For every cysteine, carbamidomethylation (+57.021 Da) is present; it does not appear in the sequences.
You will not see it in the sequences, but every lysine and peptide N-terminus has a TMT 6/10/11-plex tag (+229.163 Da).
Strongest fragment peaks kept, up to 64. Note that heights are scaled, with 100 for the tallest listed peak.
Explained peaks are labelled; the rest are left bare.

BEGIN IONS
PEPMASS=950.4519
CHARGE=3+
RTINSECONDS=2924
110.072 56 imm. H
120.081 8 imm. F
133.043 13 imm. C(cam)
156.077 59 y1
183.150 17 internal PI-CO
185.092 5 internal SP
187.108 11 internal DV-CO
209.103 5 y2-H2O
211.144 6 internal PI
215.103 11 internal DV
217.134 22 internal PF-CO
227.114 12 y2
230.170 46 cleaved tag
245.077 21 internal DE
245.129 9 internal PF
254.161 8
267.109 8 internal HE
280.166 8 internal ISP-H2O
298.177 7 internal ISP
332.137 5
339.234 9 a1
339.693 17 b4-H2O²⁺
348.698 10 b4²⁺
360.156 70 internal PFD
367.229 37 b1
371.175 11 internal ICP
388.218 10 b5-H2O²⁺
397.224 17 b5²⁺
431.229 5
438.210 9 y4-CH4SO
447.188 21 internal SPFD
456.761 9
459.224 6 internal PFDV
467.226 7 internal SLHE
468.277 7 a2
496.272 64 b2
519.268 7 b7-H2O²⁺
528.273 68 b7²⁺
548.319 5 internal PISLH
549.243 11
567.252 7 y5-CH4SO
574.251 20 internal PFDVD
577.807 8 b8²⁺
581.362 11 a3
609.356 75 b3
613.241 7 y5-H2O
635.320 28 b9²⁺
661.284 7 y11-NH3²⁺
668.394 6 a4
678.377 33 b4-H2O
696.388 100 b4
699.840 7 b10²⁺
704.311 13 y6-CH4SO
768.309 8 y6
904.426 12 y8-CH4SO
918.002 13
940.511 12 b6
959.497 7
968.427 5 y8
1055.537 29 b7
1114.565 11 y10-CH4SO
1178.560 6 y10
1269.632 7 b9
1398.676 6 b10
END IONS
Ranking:
1. HEISPFDVDEICPISLHEM[Oxidation]QAH (confidence 0.98)
Chemical formula: C121[13C]4H190N31[15N]O40S2
Mass error: -0.9 ppm
Intensity explained: 95%
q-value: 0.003
Precursor neutral mass: 2848.334 Da
Specificity: one end was not made by the enzyme
Residues the ladder does not order: I11-C12, P13-I14, S15-L16, H17-Q20

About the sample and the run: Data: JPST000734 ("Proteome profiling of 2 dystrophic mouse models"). Sample origin: Mus musculus. Recorded for this sample: strain: C57BL/6 background; material: tibialis anterior muscle; health: mixed: healthy and Duchenne muscular dystrophy models; multiplexed genotypes: wild type, mdx, mdx52 (3 mice each); fraction: IEF fraction 47. The enzyme used for digestion was trypsin. Recorded with HCD fragmentation (instrument: Q Exactive).